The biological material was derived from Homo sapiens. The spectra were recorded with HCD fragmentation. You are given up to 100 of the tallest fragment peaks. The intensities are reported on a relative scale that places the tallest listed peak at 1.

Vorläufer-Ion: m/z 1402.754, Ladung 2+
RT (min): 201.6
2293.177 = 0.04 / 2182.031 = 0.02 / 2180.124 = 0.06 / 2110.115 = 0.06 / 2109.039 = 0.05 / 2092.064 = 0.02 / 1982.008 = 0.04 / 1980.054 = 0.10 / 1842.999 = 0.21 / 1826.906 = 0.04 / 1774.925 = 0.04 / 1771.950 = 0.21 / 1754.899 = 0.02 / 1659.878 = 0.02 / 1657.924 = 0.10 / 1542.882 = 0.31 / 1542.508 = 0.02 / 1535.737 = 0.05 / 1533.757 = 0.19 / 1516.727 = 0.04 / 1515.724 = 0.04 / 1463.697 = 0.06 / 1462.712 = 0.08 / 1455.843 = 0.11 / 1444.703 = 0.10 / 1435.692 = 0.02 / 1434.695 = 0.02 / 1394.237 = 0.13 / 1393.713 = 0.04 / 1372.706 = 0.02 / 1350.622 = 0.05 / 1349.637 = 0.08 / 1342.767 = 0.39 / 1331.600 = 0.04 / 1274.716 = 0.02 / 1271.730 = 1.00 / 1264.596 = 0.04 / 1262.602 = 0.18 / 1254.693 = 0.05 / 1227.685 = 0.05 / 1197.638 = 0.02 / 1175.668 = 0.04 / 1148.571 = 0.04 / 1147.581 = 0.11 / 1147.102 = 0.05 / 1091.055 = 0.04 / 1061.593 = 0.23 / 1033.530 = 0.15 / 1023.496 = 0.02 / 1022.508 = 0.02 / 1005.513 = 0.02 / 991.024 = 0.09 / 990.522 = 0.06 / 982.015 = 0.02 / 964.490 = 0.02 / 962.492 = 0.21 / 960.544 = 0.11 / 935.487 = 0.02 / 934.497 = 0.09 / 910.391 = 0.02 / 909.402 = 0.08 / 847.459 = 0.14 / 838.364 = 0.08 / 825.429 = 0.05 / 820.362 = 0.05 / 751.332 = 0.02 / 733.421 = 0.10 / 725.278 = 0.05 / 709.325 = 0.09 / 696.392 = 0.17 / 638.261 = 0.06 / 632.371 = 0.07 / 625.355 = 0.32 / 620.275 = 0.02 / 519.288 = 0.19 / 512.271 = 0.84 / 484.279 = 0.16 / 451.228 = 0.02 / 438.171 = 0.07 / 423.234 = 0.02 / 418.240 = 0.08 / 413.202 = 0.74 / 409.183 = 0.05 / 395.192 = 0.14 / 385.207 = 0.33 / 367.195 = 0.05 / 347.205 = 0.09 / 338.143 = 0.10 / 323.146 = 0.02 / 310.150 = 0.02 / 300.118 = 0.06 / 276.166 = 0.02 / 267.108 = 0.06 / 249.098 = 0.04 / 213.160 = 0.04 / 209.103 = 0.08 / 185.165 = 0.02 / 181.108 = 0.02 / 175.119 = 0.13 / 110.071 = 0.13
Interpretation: (pyro)-QSTLVIAEHANDSLAPITLNTITAATR (99%)
Molecular formula: C121H202N34O42
Organism: Homo sapiens
Peak identities: 1271.730 (y12) | 512.271 (b5) | 413.202 (b4) | 1342.767 (y13) | 385.207 (a4) | 625.355 (b6) | 1542.882 (y15) | 1061.593 (y10) | 962.492 (b9) | 1842.999 (y18) | 1771.950 (y17) | 1533.757 (b15) | 519.288 (y5) | 1262.602 (b12) | 696.392 (b7) | 484.279 (a5) | 1033.530 (b10) | 395.192 (b4-H2O) | 847.459 (y8) | 110.071 (immonium H) | 1394.237 (parent-NH3²⁺) | 175.119 (y1) | 1455.843 (y14) | 960.544 (y9) | 1147.581 (b11) | 1980.054 (y19) | 338.143 (internal-AEH) | 1444.703 (b14-H2O) | 1657.924 (y16) | 733.421 (y7) | 991.024 (y19²⁺+i) | 934.497 (a9) | 347.205 (y3) | 418.240 (y4) | 1462.712 (b14) | 1349.637 (b13) | 209.103 (internal-HA) | 438.171 (internal-HAND) | 632.371 (y6) | 990.522 (y19²⁺) | 267.108 (internal-EH) | 2180.124 (y21) | 300.118 (b3) | 1147.102 (y22²⁺) | 1254.693 (y12-NH3) | 409.183 (internal-AEHA) | 825.429 (b8) | 1516.727 (b15-NH3) | 249.098 (internal-EH-H2O) | 213.160 (internal-LV) | 181.108 (internal-HA-CO) | 451.228 (internal-IAEH) | 276.166 (y2) | 323.146 (internal-HAN) | 982.015 (y19-NH3²⁺) | 185.165 (internal-LV-CO) | 2092.064 (y20-NH3)